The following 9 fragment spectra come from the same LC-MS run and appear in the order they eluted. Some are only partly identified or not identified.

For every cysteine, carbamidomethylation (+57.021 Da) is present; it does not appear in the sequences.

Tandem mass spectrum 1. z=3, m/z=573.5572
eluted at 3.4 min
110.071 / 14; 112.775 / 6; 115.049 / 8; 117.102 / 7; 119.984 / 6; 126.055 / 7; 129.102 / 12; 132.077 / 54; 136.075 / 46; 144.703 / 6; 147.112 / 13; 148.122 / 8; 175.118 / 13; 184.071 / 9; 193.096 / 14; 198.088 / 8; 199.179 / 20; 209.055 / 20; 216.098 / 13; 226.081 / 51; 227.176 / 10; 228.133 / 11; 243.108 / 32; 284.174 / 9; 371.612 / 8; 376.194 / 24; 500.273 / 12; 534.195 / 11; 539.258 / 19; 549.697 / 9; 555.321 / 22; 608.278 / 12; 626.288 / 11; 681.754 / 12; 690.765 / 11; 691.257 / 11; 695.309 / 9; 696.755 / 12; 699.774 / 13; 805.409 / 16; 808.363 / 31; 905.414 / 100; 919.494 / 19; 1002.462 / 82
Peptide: unassigned

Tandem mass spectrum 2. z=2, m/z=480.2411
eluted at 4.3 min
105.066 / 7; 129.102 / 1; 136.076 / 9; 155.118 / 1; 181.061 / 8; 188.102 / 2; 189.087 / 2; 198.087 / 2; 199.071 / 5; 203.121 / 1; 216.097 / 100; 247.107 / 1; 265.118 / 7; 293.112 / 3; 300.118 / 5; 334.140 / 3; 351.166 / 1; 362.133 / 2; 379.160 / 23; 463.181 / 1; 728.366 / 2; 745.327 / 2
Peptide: unknown

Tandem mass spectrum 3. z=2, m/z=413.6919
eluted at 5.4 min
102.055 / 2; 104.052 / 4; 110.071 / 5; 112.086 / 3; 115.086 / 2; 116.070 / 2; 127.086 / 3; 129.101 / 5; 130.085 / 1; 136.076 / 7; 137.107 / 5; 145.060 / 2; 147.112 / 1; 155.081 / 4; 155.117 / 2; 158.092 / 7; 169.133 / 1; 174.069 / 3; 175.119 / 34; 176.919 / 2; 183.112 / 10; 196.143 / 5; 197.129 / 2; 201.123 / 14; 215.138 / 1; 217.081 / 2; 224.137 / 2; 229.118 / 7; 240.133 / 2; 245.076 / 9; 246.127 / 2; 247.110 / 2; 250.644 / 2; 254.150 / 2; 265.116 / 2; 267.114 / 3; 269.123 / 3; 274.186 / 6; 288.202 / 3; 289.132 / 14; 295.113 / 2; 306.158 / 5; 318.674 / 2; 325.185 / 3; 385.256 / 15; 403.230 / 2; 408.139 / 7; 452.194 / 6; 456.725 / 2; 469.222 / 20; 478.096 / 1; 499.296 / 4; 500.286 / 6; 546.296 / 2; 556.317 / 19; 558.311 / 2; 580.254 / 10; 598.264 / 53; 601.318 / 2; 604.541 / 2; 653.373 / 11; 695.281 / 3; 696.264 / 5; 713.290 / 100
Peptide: none found

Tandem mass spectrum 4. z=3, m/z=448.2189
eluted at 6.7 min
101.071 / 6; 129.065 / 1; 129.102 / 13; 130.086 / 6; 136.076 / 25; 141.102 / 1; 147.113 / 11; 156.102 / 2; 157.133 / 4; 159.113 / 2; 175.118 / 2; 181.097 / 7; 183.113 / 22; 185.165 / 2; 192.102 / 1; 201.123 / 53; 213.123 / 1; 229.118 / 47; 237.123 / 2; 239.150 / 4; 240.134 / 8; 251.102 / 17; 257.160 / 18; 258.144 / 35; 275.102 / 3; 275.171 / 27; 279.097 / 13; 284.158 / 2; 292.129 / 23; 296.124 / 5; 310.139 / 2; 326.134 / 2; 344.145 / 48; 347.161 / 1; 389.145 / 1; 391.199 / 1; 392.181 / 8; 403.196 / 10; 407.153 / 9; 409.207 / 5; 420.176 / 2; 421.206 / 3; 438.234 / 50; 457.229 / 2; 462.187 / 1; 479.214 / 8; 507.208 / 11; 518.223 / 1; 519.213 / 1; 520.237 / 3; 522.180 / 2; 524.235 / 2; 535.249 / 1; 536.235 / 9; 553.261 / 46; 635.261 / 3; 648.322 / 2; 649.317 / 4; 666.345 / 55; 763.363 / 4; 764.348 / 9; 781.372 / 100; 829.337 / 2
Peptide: unassigned
Seems to contain ions of: IDIDYQK (2+, m/z 447.73): 147.113 is y1, 229.118 is b2, 275.171 is y2, 438.234 is y3, 457.229 is b4, 553.261 is y4, 666.345 is y5, 781.372 is y6

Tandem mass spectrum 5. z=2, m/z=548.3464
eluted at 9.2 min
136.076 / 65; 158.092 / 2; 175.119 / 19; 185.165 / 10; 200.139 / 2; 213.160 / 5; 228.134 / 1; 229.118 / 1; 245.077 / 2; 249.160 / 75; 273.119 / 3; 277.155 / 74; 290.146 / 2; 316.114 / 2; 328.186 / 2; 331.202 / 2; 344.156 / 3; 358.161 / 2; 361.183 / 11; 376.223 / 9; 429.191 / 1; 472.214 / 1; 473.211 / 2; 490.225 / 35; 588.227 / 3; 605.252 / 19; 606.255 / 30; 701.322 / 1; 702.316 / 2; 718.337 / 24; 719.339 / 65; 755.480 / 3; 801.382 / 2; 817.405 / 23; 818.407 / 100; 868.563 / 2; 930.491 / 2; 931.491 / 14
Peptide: unknown

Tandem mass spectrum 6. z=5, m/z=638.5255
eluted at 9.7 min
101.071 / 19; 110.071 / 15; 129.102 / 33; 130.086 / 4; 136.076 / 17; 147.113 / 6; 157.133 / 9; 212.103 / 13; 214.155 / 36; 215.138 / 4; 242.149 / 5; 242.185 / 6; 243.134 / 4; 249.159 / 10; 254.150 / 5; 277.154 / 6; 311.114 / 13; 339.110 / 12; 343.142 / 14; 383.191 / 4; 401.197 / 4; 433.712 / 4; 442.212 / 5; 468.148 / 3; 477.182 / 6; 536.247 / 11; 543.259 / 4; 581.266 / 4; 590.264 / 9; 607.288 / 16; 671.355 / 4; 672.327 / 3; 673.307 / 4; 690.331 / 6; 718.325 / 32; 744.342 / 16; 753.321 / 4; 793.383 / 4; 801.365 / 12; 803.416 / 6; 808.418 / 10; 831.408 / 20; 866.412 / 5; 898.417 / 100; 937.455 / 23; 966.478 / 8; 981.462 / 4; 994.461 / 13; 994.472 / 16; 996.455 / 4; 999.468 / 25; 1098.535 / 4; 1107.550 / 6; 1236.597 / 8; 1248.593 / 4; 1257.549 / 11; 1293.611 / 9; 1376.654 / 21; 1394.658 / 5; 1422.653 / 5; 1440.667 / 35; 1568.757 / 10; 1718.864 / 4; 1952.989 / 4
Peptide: unidentified

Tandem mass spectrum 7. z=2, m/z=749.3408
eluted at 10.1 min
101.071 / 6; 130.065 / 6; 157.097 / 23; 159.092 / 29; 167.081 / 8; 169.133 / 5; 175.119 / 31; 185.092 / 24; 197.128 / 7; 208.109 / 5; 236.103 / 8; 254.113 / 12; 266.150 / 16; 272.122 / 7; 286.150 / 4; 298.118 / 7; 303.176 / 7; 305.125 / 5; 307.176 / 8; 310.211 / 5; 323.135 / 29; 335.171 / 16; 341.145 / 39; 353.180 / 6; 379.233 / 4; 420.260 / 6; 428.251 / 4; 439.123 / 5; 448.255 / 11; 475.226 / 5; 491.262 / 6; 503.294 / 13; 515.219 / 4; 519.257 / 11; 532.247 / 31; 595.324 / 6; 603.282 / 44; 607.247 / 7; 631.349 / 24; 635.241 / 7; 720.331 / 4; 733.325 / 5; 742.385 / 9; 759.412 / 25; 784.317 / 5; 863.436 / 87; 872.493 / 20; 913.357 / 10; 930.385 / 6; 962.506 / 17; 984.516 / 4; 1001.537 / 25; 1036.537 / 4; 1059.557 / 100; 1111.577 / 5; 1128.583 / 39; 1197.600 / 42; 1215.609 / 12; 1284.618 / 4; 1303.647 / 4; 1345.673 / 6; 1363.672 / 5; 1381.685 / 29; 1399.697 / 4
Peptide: no confident match

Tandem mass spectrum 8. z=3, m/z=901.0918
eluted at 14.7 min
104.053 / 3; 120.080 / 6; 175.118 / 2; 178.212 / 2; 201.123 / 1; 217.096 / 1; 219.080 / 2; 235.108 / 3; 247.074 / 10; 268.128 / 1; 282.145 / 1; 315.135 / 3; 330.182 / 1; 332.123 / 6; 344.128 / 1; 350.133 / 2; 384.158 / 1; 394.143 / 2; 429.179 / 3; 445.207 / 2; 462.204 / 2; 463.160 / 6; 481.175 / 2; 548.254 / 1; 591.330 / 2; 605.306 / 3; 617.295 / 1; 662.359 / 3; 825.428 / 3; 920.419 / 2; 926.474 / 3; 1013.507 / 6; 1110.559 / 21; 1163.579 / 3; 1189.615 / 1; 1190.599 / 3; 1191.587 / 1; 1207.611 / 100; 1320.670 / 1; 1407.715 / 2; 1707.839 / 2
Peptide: no reliable match

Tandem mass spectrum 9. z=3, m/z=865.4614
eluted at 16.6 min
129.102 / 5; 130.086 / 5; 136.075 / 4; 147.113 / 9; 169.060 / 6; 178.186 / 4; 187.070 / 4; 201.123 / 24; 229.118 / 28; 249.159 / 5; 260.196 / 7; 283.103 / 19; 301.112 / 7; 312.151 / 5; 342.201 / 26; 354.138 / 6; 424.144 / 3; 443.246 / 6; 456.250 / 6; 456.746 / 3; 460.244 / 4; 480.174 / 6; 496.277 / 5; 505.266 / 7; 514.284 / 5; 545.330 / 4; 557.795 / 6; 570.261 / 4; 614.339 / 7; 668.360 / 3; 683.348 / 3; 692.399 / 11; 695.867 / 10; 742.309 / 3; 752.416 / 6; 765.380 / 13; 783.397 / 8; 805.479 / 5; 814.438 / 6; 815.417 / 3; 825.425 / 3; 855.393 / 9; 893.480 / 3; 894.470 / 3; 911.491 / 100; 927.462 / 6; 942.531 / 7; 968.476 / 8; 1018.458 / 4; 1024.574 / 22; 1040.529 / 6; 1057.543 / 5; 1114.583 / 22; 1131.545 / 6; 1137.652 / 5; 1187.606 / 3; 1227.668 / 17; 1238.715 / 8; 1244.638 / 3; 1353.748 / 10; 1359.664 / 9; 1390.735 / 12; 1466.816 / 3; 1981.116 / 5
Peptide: unassigned

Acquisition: Cell lysates digested, peptides fractionated into many fractions (possibly stable isotope labelled), analysed by LC-MS/MS on an Orbitrap Fusion Lumos; reanalysed with MaxQuant. Proteolysis: trypsin. Acquisition was done on Orbitrap Fusion Lumos.